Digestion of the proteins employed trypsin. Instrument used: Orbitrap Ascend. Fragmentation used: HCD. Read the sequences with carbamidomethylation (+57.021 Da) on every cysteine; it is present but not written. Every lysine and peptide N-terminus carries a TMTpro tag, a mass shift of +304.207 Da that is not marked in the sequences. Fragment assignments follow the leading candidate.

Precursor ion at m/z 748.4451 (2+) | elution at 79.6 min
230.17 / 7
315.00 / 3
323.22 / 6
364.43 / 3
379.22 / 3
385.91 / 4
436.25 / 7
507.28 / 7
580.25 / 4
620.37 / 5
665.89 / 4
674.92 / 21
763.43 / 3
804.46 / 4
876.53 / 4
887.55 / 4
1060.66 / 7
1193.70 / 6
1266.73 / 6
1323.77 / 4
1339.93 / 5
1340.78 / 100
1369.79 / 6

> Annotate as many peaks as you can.
y3 (379.22); y7 (763.43); y8 (876.53); y10 (1060.66); b1 (436.25); b2 (507.28); b3 (620.37); b6-H2O (887.55)

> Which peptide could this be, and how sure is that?
MALLATVLGRF
Estimated probability: 99%

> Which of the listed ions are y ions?
y3, y7, y8 and y10.

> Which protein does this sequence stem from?
Multifunctional protein CAD (CAD, P27708, Homo sapiens), residues 2215 to 2225 (not unique: other genes encoding it, 1).